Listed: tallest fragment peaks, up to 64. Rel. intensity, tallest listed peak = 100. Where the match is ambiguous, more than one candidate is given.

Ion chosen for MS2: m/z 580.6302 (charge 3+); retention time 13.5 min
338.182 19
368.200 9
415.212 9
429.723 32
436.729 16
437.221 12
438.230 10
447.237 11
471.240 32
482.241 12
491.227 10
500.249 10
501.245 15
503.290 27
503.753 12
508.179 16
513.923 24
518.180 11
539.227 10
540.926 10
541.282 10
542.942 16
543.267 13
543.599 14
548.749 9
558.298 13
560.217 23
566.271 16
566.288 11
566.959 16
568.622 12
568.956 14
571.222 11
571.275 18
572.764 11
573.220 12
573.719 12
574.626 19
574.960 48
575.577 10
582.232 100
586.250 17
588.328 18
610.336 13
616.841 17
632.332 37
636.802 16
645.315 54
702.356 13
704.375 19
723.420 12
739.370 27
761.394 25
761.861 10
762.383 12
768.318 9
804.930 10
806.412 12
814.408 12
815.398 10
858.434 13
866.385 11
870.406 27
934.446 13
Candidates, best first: {"LSHIHFASNTEAEKR": "99%"}
Mods: none; Elemental formula: C75H118N24O24; Monoisotopic mass: 1738.8751 Da; Precursor error: -3.6 ppm; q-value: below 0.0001; Order taken from the database: L1-S2, N9-T10, A12-R15
Ions assigned:
645.315	y11²⁺
574.960	prec-NH3³⁺
632.332	y5
503.290	y4
761.394	y13-H2O²⁺
513.923	y13³⁺
574.626	prec-H2O³⁺
338.182	b3
588.328	b5
636.802	y11-NH3²⁺
934.446	y8
447.237	b8²⁺
438.230	b8-H2O²⁺
761.861	y13-NH3²⁺
415.212	y7-H2O²⁺
368.200	b6²⁺

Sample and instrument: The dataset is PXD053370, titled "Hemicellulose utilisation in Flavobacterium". Taxon: Flavobacterium sp. F52. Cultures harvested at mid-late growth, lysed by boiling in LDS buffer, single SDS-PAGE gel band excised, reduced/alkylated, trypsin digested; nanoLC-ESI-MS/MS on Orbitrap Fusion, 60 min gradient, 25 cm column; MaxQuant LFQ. Sample conditions: strain: DSM2064 (UW101); material: whole cells; medium: minimal A medium with xyloglucan. Digestion was done with trypsin. The experiment used Orbitrap Fusion as its mass spectrometer.